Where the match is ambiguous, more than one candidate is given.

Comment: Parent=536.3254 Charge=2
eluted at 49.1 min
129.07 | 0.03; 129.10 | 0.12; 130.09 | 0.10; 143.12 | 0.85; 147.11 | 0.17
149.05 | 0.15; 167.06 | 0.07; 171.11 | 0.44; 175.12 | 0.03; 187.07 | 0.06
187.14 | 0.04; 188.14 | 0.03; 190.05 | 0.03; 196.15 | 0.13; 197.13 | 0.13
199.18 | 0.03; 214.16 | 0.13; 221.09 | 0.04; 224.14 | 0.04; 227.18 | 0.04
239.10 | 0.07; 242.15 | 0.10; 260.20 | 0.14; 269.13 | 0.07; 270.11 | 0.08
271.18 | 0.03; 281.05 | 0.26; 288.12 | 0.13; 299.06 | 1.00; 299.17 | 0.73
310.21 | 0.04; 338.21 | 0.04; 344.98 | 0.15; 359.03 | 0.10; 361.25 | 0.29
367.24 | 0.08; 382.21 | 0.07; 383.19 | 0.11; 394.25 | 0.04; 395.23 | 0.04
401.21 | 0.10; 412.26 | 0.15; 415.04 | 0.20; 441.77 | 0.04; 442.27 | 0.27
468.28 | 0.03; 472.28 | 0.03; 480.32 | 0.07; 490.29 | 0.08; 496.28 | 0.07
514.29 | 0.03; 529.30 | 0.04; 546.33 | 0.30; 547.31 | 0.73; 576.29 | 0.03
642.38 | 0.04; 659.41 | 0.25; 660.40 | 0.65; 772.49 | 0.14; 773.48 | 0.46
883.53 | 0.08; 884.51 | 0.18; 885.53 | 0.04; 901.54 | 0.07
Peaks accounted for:
- y1 +K, 147.11
- y2 +L, 260.20
- y3 +T, 361.25
- y4 +Q[Deamidated], 490.29
- y5 +G, 547.31
- y6 +L, 660.40
- y7 +I, 773.48
- y8 +Q, 901.54
- b2 +GL, 171.11
- b3 +Q, 299.17
- b4 +I, 412.26
- y1-H2O, 129.10
- y1-NH3, 130.09
- y4-H2O, 472.28
- y5-H2O, 529.30
- y6-H2O, 642.38
- y8-H2O, 883.53
- y8-NH3, 884.51
- y8-H2O²⁺, 442.27
- b4-H2O, 394.25
- b4-NH3, 395.23
- a2, 143.12
- a3, 271.18
- int GQ[Deamidated], 187.07
- int IL-CO, 199.18
- int LQ-CO, 214.16
- int IL, 227.18
- int LQ, 242.15
- int GQ[Deamidated]T-H2O, 270.11
- int GQ[Deamidated]T, 288.12
- int LGQ[Deamidated]T, 401.21
Best match: GLQILGQ[Deamidated]TLK, probability 0.99
Elemental formula: C48H86N12O15
Calculated monoisotopic mass: 1070.6336 Da
Share of listed intensity explained: 62%
Observed mass: 1070.636 Da
Order taken from the database: G1-L2

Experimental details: Source organism: Homo sapiens. Proteolysis was carried out with trypsin. Acquired with HCD fragmentation.